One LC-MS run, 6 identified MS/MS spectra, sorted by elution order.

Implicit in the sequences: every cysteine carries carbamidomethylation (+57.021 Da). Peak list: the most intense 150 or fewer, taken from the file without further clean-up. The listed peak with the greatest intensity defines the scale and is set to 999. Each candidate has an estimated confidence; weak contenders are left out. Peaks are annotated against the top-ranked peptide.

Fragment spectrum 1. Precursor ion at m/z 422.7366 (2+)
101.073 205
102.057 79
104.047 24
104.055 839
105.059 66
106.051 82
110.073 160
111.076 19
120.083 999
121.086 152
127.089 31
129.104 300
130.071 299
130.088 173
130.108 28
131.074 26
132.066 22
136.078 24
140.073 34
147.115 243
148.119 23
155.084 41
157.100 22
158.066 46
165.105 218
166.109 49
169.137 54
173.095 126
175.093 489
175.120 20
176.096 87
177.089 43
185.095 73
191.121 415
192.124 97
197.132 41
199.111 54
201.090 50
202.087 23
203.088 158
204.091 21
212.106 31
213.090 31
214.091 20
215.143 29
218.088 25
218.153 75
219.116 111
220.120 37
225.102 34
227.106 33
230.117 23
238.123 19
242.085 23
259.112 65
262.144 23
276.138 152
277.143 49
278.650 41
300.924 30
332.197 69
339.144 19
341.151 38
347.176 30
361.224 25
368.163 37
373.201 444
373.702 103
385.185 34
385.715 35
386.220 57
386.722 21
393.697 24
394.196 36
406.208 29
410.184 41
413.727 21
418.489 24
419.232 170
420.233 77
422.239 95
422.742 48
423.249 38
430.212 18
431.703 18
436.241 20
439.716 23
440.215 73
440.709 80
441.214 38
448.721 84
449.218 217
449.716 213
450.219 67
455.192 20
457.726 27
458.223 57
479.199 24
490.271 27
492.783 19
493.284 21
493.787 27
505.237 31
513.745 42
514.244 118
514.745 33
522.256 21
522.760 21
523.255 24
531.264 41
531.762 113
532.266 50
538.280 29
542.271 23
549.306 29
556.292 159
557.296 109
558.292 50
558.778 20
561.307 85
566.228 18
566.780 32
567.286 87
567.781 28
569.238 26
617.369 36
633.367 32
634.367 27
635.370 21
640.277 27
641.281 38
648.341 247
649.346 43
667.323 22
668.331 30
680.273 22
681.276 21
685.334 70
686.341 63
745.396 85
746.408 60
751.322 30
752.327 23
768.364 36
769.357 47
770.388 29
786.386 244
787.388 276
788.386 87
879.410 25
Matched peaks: {"175.12": "y1", "361.22": "y3", "490.27": "y4", "561.31": "y5", "648.34": "y6", "745.40": "y7", "373.20": "y7^2", "197.13": "b2", "169.14": "a2", "413.73": "prec-H2O^2", "102.06": "immonium E", "373.70": "y7^2 13C", "649.35": "y6 13C"}
First choice: VPSAESVR (confidence 90%)
Mass error: +16.1 ppm
Observed mass: 843.459 Da
Order not shown by the fragments: S6-V7
Apparently also in the isolation window: MAFQTEHSNAK (3+), giving y1 147.12, b2 203.09, y2 218.15, y3 332.20, y4 419.23, y5 556.29, y6 685.33, y7 786.39

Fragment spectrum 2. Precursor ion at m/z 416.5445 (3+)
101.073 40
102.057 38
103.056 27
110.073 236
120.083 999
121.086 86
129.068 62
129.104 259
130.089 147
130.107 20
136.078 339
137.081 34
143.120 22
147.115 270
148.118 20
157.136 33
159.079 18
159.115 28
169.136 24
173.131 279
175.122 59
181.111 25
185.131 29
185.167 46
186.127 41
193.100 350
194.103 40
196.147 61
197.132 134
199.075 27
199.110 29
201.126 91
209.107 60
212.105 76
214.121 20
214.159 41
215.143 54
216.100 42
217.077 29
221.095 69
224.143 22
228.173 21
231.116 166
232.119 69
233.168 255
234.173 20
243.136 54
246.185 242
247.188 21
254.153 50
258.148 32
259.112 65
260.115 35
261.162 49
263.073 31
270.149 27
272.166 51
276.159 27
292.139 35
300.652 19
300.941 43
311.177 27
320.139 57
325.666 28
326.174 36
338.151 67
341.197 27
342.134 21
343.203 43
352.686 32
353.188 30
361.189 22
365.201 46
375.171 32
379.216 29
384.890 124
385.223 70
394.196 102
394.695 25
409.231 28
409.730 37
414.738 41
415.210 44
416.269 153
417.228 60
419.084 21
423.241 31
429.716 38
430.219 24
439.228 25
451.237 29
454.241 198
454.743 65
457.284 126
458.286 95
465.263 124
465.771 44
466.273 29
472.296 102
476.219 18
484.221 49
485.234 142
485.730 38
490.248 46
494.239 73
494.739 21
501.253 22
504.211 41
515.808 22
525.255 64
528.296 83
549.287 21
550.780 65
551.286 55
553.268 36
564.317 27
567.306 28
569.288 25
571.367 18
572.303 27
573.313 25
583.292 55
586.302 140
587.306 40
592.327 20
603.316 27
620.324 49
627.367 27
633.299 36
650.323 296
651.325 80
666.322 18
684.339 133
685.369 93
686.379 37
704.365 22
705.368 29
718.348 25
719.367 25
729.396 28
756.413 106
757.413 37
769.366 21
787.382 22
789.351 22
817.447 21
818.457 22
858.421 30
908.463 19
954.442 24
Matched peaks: {"147.12": "y1", "276.16": "y2", "439.23": "y3", "553.27": "y4", "650.32": "y5", "325.67": "y5^2", "787.38": "y6", "394.20": "y6^2", "858.42": "y7", "429.72": "y7^2", "494.24": "y8^2", "550.78": "y9^2", "261.16": "b2", "129.10": "y1-H2O", "130.09": "y1-NH3", "258.15": "y2-H2O", "633.30": "y5-NH3", "769.37": "y6-H2O", "485.23": "y8-H2O^2", "233.17": "a2", "320.14": "int. EAH-H2O", "338.15": "int. EAH", "375.17": "int. PNY", "451.24": "int. LEAH", "102.06": "immonium E", "110.07": "immonium H", "120.08": "immonium F", "136.08": "immonium Y", "121.09": "immonium F 13C", "130.11": "y1-H2O 13C", "137.08": "immonium Y 13C", "148.12": "y1 13C", "234.17": "a2 13C", "394.70": "y6^2 13C", "430.22": "y7^2 13C", "494.74": "y8^2 13C", "551.29": "y9^2 13C", "651.33": "y5 13C"}
First choice: FLEAHPNYEK (confidence 99%)
Mass error: +10.7 ppm
Observed mass: 1246.612 Da
Order not shown by the fragments: none
Apparently also in the isolation window: GYASIAVTGSHGK (3+), giving b2 221.10, y3 341.20, y6 586.30, y7 685.37, y8 756.41

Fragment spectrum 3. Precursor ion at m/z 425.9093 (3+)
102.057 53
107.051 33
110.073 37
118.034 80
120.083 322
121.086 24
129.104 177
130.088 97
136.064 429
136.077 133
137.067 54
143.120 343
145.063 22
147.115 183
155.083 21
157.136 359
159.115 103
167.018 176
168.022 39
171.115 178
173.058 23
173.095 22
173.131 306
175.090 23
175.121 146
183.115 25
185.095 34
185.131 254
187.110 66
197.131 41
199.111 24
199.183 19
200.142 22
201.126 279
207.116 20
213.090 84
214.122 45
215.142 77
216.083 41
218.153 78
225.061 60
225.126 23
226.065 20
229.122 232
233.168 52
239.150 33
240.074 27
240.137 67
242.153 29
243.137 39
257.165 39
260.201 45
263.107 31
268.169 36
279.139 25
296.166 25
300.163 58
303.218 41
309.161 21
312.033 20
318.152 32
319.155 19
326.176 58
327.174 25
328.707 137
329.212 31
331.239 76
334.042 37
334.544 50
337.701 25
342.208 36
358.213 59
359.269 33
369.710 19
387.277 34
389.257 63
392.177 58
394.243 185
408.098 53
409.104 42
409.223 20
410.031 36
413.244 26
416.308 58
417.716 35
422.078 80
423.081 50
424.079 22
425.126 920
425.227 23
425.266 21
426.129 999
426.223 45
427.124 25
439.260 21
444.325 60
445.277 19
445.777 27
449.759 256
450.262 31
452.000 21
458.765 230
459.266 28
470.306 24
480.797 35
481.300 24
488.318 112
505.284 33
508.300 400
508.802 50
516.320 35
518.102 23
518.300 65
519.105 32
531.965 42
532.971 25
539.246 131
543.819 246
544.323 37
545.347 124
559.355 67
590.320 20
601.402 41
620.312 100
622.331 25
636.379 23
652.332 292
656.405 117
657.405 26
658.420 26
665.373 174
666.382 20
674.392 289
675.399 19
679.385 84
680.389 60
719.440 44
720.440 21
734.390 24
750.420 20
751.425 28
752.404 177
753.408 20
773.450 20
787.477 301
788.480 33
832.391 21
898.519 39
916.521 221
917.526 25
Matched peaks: {"147.12": "y1", "218.15": "y2", "331.24": "y3", "444.33": "y4", "559.36": "y5", "656.41": "y6", "328.71": "y6^2", "257.17": "b2", "358.21": "b3", "505.28": "b4", "620.31": "b5", "832.39": "b7", "129.10": "y1-H2O", "130.09": "y1-NH3", "200.14": "y2-H2O", "201.13": "y2-NH3", "239.15": "b2-H2O", "240.14": "b2-NH3", "120.08": "immonium F", "121.09": "immonium F 13C", "329.21": "y6^2 13C", "657.41": "y6 13C"}
First choice: KQTFDPDILAK (confidence 99%)
Mass error: +14.9 ppm
Observed mass: 1274.706 Da
Order not shown by the fragments: K1-Q2

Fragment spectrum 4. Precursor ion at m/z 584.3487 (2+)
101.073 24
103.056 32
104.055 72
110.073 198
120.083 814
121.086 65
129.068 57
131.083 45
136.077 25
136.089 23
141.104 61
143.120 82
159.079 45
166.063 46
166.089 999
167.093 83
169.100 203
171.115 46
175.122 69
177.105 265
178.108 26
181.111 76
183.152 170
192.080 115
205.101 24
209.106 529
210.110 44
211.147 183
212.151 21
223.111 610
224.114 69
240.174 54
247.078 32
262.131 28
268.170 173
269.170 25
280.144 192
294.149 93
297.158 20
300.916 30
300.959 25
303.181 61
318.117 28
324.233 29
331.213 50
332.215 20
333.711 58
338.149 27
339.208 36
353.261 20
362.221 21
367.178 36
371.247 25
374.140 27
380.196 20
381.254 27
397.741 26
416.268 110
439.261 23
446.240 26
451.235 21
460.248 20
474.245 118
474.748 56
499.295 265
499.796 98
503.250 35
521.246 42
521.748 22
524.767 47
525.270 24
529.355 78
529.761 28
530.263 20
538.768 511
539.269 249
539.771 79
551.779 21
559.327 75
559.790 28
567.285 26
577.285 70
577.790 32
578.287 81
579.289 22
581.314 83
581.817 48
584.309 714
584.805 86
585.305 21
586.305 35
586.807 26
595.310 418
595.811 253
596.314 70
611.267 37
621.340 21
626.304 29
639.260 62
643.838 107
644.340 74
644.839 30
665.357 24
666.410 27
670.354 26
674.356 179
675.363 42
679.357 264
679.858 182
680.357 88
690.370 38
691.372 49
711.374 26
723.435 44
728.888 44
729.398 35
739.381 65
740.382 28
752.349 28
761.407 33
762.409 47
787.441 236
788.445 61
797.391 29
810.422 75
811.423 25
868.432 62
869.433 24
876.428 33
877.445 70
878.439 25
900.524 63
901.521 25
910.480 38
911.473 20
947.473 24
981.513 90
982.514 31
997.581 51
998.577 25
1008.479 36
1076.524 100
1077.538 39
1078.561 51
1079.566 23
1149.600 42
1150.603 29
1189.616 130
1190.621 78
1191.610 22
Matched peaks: {"175.12": "y1", "371.25": "y3", "559.33": "y5", "674.36": "y6", "787.44": "y7", "900.52": "y8", "997.58": "y9", "499.30": "y9^2", "171.12": "b2", "268.17": "b3", "381.25": "b4", "143.12": "a2", "240.17": "a3", "353.26": "a4", "269.17": "b3 13C", "499.80": "y9^2 13C", "675.36": "y6 13C", "788.45": "y7 13C", "901.52": "y8 13C", "998.58": "y9 13C"}
First choice: GLPLIDSTPVR (confidence 90%)
Mass error: +14.5 ppm
Observed mass: 1166.683 Da
Order not shown by the fragments: G1-L2, S7-T8, P9-V10

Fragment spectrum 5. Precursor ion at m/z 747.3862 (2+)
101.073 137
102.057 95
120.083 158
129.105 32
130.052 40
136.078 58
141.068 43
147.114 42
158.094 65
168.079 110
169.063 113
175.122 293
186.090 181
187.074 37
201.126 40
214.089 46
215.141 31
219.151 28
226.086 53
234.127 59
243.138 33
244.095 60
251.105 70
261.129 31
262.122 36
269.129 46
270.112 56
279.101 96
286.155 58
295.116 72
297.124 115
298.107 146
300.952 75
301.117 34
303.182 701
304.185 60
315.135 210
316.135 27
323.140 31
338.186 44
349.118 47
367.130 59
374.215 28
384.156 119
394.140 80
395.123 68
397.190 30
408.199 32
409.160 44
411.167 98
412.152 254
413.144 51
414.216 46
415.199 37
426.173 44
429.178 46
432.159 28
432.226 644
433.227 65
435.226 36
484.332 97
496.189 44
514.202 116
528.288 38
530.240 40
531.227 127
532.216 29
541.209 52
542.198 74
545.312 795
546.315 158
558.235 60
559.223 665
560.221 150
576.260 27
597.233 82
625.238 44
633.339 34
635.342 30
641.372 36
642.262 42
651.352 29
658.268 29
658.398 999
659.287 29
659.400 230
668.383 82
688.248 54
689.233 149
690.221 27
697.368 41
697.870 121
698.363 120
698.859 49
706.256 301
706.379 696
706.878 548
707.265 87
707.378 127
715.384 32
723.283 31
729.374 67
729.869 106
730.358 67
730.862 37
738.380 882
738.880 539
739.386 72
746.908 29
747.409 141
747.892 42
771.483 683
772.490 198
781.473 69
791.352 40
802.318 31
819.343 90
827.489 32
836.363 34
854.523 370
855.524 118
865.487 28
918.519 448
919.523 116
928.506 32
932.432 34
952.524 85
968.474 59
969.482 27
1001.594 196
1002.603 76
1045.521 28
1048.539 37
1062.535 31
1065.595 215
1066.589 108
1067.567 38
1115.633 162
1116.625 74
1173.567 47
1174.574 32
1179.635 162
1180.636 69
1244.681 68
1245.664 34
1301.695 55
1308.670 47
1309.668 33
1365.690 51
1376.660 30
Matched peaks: {"175.12": "y1", "303.18": "y2", "432.23": "y3", "545.31": "y4", "658.40": "y5", "771.48": "y6", "918.52": "y7", "1065.60": "y8", "1179.64": "y9", "1308.67": "y10", "186.09": "b2", "315.14": "b3", "429.18": "b4", "723.28": "b6", "1062.54": "b9", "286.16": "y2-NH3", "414.22": "y3-H2O", "415.20": "y3-NH3", "528.29": "y4-NH3", "641.37": "y5-NH3", "854.52": "y7-CH4SO", "1001.59": "y8-CH4SO", "1115.63": "y9-CH4SO", "1244.68": "y10-CH4SO", "168.08": "b2-H2O", "169.06": "b2-NH3", "297.12": "b3-H2O", "298.11": "b3-NH3", "411.17": "b4-H2O", "412.15": "b4-NH3", "558.24": "b5-H2O", "559.22": "b5-NH3", "659.29": "b6-CH4SO", "706.26": "b6-NH3", "819.34": "b7-NH3", "932.43": "b8-NH3", "1045.52": "b9-NH3", "101.07": "a1", "158.09": "a2", "715.38": "prec-CH4SO^2", "738.38": "prec-H2O^2", "187.07": "int. GE", "215.14": "int. LE-CO", "226.09": "int. EN-H2O", "234.13": "int. NF-CO", "243.14": "int. LE", "244.10": "int. EN", "261.13": "int. M[Oxidation]I", "262.12": "int. NF", "295.12": "int. FM[Oxidation]", "301.12": "int. GEN", "374.22": "int. M[Oxidation]IL", "408.20": "int. FM[Oxidation]I", "409.16": "int. NFM[Oxidation]", "102.06": "immonium E", "120.08": "immonium F", "304.19": "y2 13C", "316.14": "b3 13C", "433.23": "y3 13C", "546.32": "y4 13C", "560.22": "b5-NH3 13C", "659.40": "y5 13C", "707.27": "b6-NH3 13C", "738.88": "prec-H2O^2 13C", "739.39": "prec-H2O^2 13C2", "772.49": "y6 13C", "855.52": "y7-CH4SO 13C", "919.52": "y7 13C", "1002.60": "y8-CH4SO 13C", "1066.59": "y8 13C", "1180.64": "y9 13C", "1309.67": "y10 13C"}
First choice: QGENFM[Oxidation]ILLEQR (confidence 99%)
Mass error: +15.7 ppm
Observed mass: 1492.758 Da
Order not shown by the fragments: Q1-G2

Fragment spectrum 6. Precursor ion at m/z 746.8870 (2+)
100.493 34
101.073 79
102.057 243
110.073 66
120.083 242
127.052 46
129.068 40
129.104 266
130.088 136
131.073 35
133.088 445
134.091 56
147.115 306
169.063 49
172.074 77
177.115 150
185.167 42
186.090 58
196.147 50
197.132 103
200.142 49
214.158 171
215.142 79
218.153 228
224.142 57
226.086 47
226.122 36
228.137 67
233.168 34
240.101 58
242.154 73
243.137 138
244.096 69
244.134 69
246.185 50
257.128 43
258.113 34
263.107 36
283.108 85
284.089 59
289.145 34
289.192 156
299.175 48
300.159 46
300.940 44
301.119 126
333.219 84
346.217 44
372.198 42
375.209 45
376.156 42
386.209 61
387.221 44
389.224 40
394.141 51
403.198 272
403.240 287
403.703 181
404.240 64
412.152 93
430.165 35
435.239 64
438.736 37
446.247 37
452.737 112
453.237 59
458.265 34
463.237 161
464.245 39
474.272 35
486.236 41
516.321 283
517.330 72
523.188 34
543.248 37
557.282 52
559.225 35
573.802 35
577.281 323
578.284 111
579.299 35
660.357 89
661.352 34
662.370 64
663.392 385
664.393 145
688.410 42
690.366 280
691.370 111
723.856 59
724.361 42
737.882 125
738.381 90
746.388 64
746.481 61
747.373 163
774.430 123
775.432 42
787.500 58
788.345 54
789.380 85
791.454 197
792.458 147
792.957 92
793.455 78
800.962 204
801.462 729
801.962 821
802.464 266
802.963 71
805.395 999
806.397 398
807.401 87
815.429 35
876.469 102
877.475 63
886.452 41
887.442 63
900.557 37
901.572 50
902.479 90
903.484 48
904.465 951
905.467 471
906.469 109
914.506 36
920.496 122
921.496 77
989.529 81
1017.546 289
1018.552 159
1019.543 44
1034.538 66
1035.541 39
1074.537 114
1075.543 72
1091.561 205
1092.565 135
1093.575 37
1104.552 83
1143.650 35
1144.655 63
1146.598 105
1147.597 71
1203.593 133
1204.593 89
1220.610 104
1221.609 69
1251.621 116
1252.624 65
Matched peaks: {"147.12": "y1", "218.15": "y2", "346.22": "y3", "474.27": "y4", "660.36": "y5", "902.48": "y7", "989.53": "y8", "1104.55": "y9", "1251.62": "y10", "242.15": "b2", "389.22": "b3", "129.10": "y1-H2O", "130.09": "y1-NH3", "200.14": "y2-H2O", "224.14": "b2-H2O", "372.20": "b3-NH3", "101.07": "a1", "214.16": "a2", "737.88": "prec-H2O^2", "102.06": "immonium E", "120.08": "immonium F", "738.38": "prec-H2O^2 13C", "903.48": "y7 13C", "1252.62": "y10 13C"}
First choice: QLFDSLEWQQAK (confidence 90%)
Mass error: +15.8 ppm
Observed mass: 1491.759 Da
Order not shown by the fragments: Q1-L2, L6-E7

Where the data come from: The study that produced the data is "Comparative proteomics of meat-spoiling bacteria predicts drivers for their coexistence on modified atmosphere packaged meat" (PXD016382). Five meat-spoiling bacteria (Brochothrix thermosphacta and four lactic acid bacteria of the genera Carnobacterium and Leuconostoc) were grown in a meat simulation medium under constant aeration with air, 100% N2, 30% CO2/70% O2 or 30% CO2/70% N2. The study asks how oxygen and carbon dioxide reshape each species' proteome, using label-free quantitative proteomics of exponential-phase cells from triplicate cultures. Recorded for this sample: material: bacterial cells; medium: meat simulation medium; time: exponential growth phase. Proteolysis: trypsin. Precursors were fragmented using HCD; instrument: Q Exactive HF-X.